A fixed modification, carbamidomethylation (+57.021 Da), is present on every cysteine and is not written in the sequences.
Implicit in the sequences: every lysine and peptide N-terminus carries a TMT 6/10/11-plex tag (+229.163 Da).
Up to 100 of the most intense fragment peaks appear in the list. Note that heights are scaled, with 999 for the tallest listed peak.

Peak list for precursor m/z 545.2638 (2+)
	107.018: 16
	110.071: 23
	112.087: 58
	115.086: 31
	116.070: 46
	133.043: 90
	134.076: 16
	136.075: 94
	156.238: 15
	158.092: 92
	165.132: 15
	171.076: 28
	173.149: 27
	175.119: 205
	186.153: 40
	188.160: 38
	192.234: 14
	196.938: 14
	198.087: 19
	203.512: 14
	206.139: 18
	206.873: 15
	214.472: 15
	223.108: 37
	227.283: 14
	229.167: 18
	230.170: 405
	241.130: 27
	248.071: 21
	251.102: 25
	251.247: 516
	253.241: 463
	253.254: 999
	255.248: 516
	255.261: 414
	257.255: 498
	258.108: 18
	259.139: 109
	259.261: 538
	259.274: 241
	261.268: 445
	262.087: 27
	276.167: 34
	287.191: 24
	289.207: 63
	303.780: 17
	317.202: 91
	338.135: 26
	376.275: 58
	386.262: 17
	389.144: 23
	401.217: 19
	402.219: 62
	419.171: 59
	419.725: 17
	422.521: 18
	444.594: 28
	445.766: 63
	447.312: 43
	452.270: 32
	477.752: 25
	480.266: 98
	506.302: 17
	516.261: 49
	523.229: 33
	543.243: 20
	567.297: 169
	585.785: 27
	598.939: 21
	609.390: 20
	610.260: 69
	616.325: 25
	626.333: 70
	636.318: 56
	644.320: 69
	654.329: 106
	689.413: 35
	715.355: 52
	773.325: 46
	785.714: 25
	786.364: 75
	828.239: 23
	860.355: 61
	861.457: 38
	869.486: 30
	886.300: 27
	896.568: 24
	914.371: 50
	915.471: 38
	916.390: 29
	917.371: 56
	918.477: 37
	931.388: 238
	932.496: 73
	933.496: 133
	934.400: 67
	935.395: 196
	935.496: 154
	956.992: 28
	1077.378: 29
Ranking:
* SYSSCTR, 0.90
Modified residues: only the fixed ones | Formula: C41[13C]4H73N12[15N]O16S | Calculated monoisotopic mass: 1088.5123 Da | Explained intensity: 21% | Bonds covered: 6 of 6 | Order not shown by the fragments: none
Annotation: 112.087 -> R-NH3 immonium, 133.043 -> C(cam) immonium, 136.075 -> Y immonium, 158.092 -> y1-NH3, 175.119 -> y1, 230.170 -> intact tag, 259.139 -> y2-NH3, 276.167 -> y2, 289.207 -> a1, 317.202 -> b1, 419.171 -> y3-NH3, 452.270 -> a2, 480.266 -> b2, 523.229 -> y4, 567.297 -> b3, 610.260 -> y5, 626.333 -> a4, 636.318 -> b4-H2O, 654.329 -> b4, 773.325 -> y6

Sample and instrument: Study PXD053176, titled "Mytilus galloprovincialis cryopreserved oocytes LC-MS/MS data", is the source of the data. Sample organism: Mytilus galloprovincialis. Experimental condition: material: oocytes; multiplexed conditions: seawater control, DMSO 1.5 M, ethylene glycol 1.5 M, each cryoprotectant with flash freezing or monitored slow freezing; fraction: 2. Proteins were digested with trypsin. The mass spectrometer was LTQ Orbitrap Elite.